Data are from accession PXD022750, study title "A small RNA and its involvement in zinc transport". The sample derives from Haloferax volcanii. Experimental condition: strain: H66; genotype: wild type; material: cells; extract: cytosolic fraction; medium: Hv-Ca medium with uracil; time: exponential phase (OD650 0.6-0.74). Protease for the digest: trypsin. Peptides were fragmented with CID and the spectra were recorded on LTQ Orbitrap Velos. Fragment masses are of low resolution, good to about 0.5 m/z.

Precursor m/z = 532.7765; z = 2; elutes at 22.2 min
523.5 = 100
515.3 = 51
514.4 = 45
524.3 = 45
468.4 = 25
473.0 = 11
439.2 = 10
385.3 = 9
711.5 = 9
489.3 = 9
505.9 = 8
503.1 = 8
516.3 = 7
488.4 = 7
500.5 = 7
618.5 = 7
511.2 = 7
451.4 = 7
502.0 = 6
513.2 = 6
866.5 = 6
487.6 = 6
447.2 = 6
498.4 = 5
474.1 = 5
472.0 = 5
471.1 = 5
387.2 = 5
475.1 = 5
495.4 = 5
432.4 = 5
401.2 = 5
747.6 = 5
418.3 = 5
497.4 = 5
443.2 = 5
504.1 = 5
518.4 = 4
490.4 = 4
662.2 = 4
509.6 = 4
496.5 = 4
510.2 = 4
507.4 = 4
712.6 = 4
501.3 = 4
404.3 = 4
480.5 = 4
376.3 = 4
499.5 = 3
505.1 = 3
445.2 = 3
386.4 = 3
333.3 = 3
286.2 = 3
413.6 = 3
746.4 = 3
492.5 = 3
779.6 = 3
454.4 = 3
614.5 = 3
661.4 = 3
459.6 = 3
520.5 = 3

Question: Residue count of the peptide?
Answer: Length: 9 residues.

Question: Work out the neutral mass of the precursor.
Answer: Evaluating 2 × (m/z − 1.00728) gives 1063.538 Da.

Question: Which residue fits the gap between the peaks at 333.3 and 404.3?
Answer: The gap amounts to 71.0; the matching residue is alanine (A) at residue mass 71.0.

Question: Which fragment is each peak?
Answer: {"333.3": "y3", "404.3": "y4", "503.1": "y5", "468.4": "y8^2+", "286.2": "b2", "661.4": "b5", "523.5": "parent-H2O^2+"}

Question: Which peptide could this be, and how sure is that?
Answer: EREFVAASR (good, 85%); or none of these (speculative, 15%)

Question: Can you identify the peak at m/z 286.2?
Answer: The m/z 286.2 peak is b2, meaning the first 2 residues (ER), charge 1+.